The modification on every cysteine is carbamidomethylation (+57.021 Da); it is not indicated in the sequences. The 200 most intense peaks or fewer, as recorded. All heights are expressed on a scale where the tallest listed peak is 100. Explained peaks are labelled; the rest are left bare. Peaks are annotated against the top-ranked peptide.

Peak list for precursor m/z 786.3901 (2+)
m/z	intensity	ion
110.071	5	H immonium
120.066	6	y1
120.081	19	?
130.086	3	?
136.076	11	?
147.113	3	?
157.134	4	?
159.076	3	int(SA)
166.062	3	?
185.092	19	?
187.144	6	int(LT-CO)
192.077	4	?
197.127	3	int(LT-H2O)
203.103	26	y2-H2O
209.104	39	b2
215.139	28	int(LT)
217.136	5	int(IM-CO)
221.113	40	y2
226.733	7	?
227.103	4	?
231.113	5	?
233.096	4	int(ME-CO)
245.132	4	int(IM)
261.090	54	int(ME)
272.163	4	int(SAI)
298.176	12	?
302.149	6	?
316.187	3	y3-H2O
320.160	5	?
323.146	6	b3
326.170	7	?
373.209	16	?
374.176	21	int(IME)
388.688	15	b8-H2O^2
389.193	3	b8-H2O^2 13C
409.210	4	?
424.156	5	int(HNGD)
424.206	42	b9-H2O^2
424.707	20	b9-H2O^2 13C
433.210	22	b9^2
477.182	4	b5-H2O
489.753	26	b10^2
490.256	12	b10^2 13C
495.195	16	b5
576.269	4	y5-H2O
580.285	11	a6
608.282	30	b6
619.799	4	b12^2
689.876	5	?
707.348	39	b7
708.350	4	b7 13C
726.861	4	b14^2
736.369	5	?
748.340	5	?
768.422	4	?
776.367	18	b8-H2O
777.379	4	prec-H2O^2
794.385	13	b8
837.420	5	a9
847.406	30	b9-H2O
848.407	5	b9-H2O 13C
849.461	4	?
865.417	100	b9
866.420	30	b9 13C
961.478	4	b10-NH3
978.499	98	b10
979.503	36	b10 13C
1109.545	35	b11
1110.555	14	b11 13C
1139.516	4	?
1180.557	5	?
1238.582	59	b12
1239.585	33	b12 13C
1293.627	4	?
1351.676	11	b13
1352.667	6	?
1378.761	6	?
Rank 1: AHNGDIVSAIMELTT
Probability: 0.99
PTMs: none
Error: -0.3 ppm
Matched intensity: 85%
Cleavages seen: 12 of 14
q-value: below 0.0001
Source protein: NAC-A/B domain-containing protein (A0A3Q7FMF3)
Species: Solanum lycopersicum
Residues the ladder does not order: A1-H2, G4-D5

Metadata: Sampled organism(s): Solanum lycopersicum. The sample: strain: Micro-Tom; material: stamens from 10 mm floral buds. The proteins had been digested by trypsin. Note that the instrument was Q Exactive.